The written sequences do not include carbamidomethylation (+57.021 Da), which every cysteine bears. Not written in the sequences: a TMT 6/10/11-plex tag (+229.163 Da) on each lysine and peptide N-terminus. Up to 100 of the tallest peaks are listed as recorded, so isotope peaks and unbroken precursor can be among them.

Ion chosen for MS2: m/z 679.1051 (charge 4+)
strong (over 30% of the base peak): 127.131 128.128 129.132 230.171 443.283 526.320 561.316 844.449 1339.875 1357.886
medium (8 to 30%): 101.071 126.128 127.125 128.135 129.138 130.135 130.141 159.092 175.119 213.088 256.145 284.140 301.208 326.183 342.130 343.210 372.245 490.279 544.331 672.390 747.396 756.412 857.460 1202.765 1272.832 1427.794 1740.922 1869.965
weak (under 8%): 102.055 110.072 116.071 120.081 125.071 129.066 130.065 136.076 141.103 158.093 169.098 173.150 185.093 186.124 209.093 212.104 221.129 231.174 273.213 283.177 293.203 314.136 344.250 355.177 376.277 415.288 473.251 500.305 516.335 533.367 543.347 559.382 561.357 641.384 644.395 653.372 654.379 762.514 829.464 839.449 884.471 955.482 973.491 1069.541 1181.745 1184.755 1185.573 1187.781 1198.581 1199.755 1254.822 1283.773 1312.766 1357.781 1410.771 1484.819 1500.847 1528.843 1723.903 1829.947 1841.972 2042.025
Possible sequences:
1) AAATQPDAKDTPDEPWAFPAR	0.99
Elemental formula: C116[13C]8H187N29[15N]2O37; Explained intensity: 70%; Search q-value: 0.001; From protein: Staphylococcal nuclease domain-containing protein 1 (SND1, Q7KZF4); Residues: 63-83; Taxon: Homo sapiens
Marked peaks: {"101.071": "immonium Q", "102.055": "immonium E", "120.081": "immonium F", "126.128": "reporter ion", "127.125": "reporter ion", "127.131": "reporter ion", "128.128": "reporter ion", "128.135": "reporter ion", "129.132": "reporter ion", "129.138": "reporter ion", "130.135": "reporter ion", "130.141": "reporter ion", "141.103": "int. PA-CO", "158.093": "y1-NH3", "159.092": "immonium W", "169.098": "int. PA", "175.119": "y1", "185.093": "int. PD-CO", "213.088": "int. PD", "230.171": "intact tag", "231.174": "intact tag isotope", "256.145": "int. PW-CO", "273.213": "a1", "284.140": "int. PW", "301.208": "b1", "314.136": "int. DTP", "326.183": "y3-NH3", "342.130": "int. PDE", "343.210": "y3", "344.250": "a2", "355.177": "int. PWA", "372.245": "b2", "415.288": "a3", "443.283": "b3", "473.251": "y4-NH3", "490.279": "y4", "516.335": "a4", "526.320": "b4-H2O", "544.331": "b4", "561.316": "y5", "641.384": "int. PDAK", "644.395": "a5", "672.390": "b5", "747.396": "y6", "756.412": "b11-NH3 2+", "844.449": "y7", "857.460": "int. PDAKDT", "884.471": "b7", "955.482": "y8-H2O", "973.491": "y8", "1185.573": "y10", "1312.766": "b9", "1410.771": "b10-NH3", "1427.794": "b10", "1500.847": "a11", "1528.843": "b11", "1723.903": "b13-NH3", "1740.922": "b13", "1829.947": "y14", "1841.972": "a14", "1869.965": "b14", "2042.025": "y16"}

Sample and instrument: The sample was sourced from Homo sapiens. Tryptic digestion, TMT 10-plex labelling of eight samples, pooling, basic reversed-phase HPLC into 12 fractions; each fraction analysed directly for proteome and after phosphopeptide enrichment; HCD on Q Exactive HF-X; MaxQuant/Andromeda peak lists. The sample: strain: iPSC line with NKX2-1 GFP and SFTPC tdTomato reporters; material: iPSC-derived alveolar epithelial type 2 cells; genotype: doxycycline-inducible KRAS G12D in AAVS1; extract: whole proteome; tmt mix: doxycycline vs vehicle. Cleaved with trypsin. These spectra were measured on Q Exactive HF-X. Fragments with a clear isotope pattern were recalculated as singly charged ions.